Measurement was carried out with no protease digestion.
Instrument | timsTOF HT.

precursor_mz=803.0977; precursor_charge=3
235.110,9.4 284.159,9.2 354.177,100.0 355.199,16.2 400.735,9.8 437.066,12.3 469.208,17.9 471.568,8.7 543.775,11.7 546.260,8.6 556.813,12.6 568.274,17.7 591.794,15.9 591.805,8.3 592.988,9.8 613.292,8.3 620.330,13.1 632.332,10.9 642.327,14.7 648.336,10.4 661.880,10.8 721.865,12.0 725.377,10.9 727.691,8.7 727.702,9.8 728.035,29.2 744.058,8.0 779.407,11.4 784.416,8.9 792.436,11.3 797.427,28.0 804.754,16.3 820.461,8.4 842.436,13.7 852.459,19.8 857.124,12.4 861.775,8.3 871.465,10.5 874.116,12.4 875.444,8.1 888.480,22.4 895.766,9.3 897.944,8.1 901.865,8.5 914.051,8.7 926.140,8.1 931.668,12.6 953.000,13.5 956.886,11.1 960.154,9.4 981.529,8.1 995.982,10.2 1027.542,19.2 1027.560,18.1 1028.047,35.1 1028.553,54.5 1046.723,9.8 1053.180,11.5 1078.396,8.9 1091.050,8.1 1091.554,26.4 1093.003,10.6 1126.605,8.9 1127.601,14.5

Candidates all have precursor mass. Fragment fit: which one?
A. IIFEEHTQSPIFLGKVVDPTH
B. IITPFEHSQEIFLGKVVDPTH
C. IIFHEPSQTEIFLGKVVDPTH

Answer: A
Matches among the b and y ions: 16 for A, 12 for B and 13 for C.

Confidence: 99%
Explained peaks: 354.177 is y3, 797.427 is precursor-NH3(3+), 888.480 is y16(2+), 852.459 is y8, 1027.560 is b18(2+), 469.208 is y4, 568.274 is y5, 591.794 is b10(2+), 953.000 is y17(2+), 556.813 is y10(2+), 721.865 is b12(2+), 632.332 is b5, 661.880 is y12(2+), 648.336 is b11(2+), 727.702 is y19(3+), 235.110 is y4(2+), 1126.605 is b20(2+), 1091.050 is y19(2+)